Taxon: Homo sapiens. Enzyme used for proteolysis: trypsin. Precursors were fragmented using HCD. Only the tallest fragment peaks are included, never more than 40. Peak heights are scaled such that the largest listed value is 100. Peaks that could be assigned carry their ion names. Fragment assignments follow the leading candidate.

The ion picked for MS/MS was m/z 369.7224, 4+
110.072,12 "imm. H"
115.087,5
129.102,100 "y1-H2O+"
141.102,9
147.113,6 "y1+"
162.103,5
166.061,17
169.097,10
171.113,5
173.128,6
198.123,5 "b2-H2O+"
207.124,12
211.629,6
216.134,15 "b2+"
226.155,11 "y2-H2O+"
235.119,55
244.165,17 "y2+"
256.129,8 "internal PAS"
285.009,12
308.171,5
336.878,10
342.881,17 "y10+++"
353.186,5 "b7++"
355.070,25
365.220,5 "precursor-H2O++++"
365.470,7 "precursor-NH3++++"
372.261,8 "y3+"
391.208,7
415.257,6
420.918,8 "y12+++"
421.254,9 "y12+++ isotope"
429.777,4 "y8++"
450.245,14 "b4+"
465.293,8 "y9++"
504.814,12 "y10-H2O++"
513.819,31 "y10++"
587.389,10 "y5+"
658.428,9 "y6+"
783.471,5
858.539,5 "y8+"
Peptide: SKPHPASLASKKPK - confident
PTMs: none
Calculated monoisotopic mass: 1474.8620 Da
Precursor error: -1.0 ppm
Intensity explained: 62%
Bonds covered: 10 of 13
From protein: E3 ubiquitin-protein ligase MGRN1 (MGRN1, O60291)
Protein's organism: Homo sapiens
Precursor neutral mass: 1474.860 Da
Order taken from the database: S1-K2, P3-H4, S10-K11